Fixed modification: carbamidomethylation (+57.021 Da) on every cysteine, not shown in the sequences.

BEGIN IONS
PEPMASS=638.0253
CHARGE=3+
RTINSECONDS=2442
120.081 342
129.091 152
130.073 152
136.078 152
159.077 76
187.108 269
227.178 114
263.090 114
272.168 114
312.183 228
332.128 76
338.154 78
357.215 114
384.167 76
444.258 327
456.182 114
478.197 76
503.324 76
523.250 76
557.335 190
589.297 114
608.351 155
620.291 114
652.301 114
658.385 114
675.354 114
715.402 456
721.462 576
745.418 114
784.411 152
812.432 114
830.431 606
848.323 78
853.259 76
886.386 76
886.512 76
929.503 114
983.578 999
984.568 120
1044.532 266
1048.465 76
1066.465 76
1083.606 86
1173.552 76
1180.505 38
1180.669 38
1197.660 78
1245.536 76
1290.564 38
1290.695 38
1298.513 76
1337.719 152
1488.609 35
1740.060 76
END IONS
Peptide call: RPGIIALFDVDGTLTAPR (prob. 99%)
PTMs: none
Intensity explained: 54%
Bond coverage: 9 of 17
Protein: Phosphomannomutase (E6C27_scaffold17G001050, A0A5A7VCS0)
Position in protein: 18-35
Organism: Cucumis melo
Precursor neutral mass: 1911.054 Da
Residues the ladder does not order: R1-L7, T15-A16, P17-R18
Matched peaks: 272.17 = y2, 444.26 = y4, 557.34 = y5, 658.39 = y6, 715.40 = y7, 830.43 = y8, 929.50 = y9, 1044.53 = y10, 721.46 = b7, 983.58 = b9, 1197.66 = b11, 812.43 = y8-H2O, 1337.72 = b13-H2O, 159.08 = int GT, 120.08 = F immonium

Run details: Sample species: Cucumis melo var. momordica. The study characterises the proteome of extracellular vesicles isolated from melon phloem sap and asks how it changes in response to aphid infestation. Vesicle samples from aphid-infested and non-infested plants were analysed; each run holds two pooled samples, with two runs per condition. Experimental condition: material: phloem sap extracellular vesicles. The peptides come from proteins digested with trypsin. The instrument was TripleTOF 5600.